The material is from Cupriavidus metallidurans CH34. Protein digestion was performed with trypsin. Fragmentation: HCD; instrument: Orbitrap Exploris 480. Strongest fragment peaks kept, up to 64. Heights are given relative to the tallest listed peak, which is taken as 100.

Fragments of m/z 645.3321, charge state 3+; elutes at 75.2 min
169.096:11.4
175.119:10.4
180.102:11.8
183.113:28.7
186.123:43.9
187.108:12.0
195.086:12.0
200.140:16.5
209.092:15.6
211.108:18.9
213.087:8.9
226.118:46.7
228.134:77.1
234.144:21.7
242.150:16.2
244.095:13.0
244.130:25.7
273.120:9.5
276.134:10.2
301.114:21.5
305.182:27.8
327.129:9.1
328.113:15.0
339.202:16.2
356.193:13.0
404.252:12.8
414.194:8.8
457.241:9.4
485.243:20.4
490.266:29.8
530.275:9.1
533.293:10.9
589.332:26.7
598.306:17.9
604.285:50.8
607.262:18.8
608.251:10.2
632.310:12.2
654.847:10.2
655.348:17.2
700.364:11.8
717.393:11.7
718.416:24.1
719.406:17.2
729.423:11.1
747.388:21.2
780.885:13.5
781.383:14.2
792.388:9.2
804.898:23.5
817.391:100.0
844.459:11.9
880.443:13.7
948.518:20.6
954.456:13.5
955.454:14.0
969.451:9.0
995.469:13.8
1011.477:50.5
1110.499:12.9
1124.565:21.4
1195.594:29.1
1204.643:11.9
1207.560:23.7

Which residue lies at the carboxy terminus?
Lysine (K).

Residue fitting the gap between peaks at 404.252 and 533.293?
gap=129.041; residue=glutamate (E); residue mass=129.043

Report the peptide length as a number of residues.
Its length is 17 residues.

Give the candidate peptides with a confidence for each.
DKLQNMGAQMVK(+57.02)EVASK (fairly high, 90%)

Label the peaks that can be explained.
234.144: y2 +SK
305.182: y3 +A
404.252: y4 +V
533.293: y5 +E
718.416: y6 +K(+57.02)
948.518: y8 +MV
1204.643: y11 +GAQ
244.130: b2 +DK
530.275: y9-NH3++
780.885: y14-NH3++
226.118: b2-H2O
339.202: b3-H2O
969.451: b9-NH3
781.383: y14-NH3++ 13C

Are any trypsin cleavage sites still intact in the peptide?
1, after K2.

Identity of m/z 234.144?
At m/z 234.144 the ion is y2, which denotes the last 2 residues (SK), charge 1+.

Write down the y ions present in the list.
y2, y3, y4, y5, y6, y8 and y11.

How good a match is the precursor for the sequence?
Calculation gives m/z 645.3326, hence an error of -0.9 ppm.